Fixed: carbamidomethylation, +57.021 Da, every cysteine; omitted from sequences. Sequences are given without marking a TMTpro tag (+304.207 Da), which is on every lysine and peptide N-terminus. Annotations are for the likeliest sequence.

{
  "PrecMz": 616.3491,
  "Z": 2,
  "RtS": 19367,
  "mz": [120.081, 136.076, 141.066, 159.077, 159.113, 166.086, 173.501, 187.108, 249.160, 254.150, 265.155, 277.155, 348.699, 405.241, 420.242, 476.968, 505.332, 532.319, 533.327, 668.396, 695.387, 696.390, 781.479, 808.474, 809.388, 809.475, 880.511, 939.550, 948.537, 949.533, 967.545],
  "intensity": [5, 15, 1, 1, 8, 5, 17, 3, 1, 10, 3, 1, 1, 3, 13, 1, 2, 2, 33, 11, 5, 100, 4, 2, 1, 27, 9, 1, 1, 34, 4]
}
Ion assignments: 166.086 y1 +F, 265.155 y2 +V, 420.242 b1 +D, 533.327 b2 +L, 696.390 b3 +Y, 809.475 b4 +L, 880.511 b5 +A, 967.545 b6 +S, 949.533 b6-H2O, 505.332 a2, 668.396 a3, 781.479 a4, 939.550 a6, 141.066 int. AS-H2O, 159.077 int. AS, 159.113 int. SV-CO, 187.108 int. SV, 249.160 int. LY-CO, 277.155 int. LY, 120.081 Imm-F, 136.076 Imm-Y
Likeliest peptide: DLYLASVF (99%)
Chemical formula: C53[13C]7H91N9[15N]2O16; Calculated monoisotopic mass: 1230.6821 Da; Matched intensity: 87%; Bond coverage: 7 of 7; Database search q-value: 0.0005; From protein: Serpin H1 (Serpinh1, P19324); Protein's organism: Mus musculus; Peptide ends: one end was not made by the enzyme; Residues the ladder does not order: none

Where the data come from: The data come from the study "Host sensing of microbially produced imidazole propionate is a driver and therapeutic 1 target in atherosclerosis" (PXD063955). The sample under study is from Mus musculus. Enzyme: trypsin. MS2 spectra: HCD, acquired on Orbitrap Fusion.